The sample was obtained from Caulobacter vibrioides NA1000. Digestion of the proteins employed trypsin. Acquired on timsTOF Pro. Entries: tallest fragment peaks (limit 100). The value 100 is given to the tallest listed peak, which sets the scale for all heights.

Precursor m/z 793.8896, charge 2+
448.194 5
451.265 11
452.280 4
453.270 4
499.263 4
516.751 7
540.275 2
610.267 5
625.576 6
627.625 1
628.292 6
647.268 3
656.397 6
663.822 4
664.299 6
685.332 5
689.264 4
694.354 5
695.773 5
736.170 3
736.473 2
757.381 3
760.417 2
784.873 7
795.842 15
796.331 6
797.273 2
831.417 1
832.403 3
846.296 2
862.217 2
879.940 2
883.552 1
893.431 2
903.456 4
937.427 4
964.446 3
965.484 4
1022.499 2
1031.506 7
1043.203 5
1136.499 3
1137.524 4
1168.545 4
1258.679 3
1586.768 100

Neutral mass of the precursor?
1585.765 Da = 2 × (m/z − 1.00728).

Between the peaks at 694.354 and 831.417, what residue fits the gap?
The interval measures 137.063 and matches histidine (H), residue mass 137.059.

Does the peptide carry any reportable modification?
None to report.

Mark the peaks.
451.265 y3, 628.292 y11(2+), 663.822 y12(2+), 685.332 b6, 694.354 y6, 784.873 precursor-H2O(2+), 831.417 y7, 893.431 b8, 964.446 b9, 1031.506 y9, 1136.499 b11, 1168.545 y10, 1586.768 precursor

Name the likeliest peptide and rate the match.
FIASHEAHAGDLYR, 0.99

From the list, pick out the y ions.
y3, y6, y7, y9, y10, y11 and y12.

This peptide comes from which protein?
Nitropropane dioxygenase/trans-enoyl-CoA reductase family (CCNA_03489, A0A0H3CD75), residues 197 to 210.

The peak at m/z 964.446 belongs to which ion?
It is b9 at m/z 964.446: the first 9 residues (FIASHEAHA), charge 1+.